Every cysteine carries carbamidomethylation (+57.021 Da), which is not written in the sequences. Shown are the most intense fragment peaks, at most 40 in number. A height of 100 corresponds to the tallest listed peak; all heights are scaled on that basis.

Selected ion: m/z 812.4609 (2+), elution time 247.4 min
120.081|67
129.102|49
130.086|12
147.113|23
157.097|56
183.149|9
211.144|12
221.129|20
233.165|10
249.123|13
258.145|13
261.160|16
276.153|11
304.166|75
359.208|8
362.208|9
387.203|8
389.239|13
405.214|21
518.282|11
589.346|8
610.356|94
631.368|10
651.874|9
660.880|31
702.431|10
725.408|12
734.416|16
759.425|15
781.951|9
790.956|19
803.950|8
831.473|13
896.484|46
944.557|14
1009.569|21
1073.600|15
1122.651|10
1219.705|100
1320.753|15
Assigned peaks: y(1) +K 147.113, y(2) +E 276.153, y(3) +L 389.239, y(4) +E 518.282, y(5) +I 631.368, y(6) +Q 759.425, y(7) +H 896.484, y(8) +L 1009.569, y(9) +L 1122.651, y(10) +P 1219.705, y(10) 2+ 610.356, y(11) +T 1320.753, y(11) 2+ 660.880, y(12) 2+ +F 734.416, b(1) +(carb)-I 157.097, b(2) +F 304.166, b(3) +T 405.214, y(1)-NH3 130.086, y(2)-H2O 258.145, y(11)-H2O 2+ 651.874, y(12)-H2O 2+ 725.408, b(3)-H2O 387.203, a(1) 129.102, precursor-NH3 2+ 803.950, internal-PL-CO 183.149, internal-PL 211.144, internal-FT-CO 221.129, internal-FT 249.123, internal-PLLHQ 589.346, internal-PLLHQI 702.431, immonium F 120.081
ID: (carb)-IFTPLLHQIELEK (firm, 99%)
Source protein: Glucose-6-phosphate 1-dehydrogenase (G6PD, P11413) | Neutral mass: 1622.907 Da | Residues the ladder does not order: none

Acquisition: The sample under study is from Homo sapiens. Sample conditions: material: cell line; strain: SNU119. Proteolysis was carried out with trypsin. The peptide ions were fragmented by HCD.